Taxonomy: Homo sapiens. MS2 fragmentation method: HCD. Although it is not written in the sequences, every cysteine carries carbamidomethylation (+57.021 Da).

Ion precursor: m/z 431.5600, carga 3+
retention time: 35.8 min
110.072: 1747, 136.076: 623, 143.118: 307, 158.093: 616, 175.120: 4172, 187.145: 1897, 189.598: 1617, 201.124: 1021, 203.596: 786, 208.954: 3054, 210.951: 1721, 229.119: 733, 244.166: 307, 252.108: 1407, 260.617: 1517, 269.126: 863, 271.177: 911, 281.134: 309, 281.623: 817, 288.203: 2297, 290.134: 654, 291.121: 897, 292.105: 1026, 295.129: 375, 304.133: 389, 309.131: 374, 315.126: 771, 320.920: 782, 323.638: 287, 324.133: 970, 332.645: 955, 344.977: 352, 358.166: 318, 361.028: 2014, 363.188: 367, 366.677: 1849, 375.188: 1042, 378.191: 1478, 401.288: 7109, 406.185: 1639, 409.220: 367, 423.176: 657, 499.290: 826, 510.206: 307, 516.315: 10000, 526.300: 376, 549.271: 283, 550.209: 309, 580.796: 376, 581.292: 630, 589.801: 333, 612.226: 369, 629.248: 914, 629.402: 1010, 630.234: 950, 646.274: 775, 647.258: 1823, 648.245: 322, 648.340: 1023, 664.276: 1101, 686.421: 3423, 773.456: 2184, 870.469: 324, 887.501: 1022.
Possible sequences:
1) PGNHNSGIDLLR | 90%
Calculated mass: 1291.6633 Da
Explained intensity: 66%
Cleavages seen: 9 of 11
Source protein: Claudin domain-containing protein 1 (CLDND1, Q9NY35)
Protein positions: 122-133
Taxon: Homo sapiens
Fragment assignments: 110.07 [immonium H] | 158.09 [y1-NH3] | 175.12 [y1] | 201.12 [internal ID-CO] | 203.60 [b4^2] | 229.12 [internal ID] | 252.11 [b5-NH3^2] | 260.62 [b5^2] | 269.13 [b3] | 271.18 [y2-NH3] | 288.20 [y2] | 295.13 [b6-H2O^2] | 304.13 [b6^2] | 309.13 [internal GNH] | 323.64 [b7-H2O^2] | 324.13 [b7-NH3^2] | 332.65 [b7^2] | 378.19 [a4] | 401.29 [y3] | 406.19 [b4] | 423.18 [internal GNHN] | 499.29 [y4-NH3] | 516.32 [y4] | 589.80 [y11-NH3^2] | 629.40 [y5] | 646.27 [b7-H2O] | 647.26 [b7-NH3] | 664.28 [b7] | 686.42 [y6] | 773.46 [y7] | 870.47 [y8-NH3] | 887.50 [y8]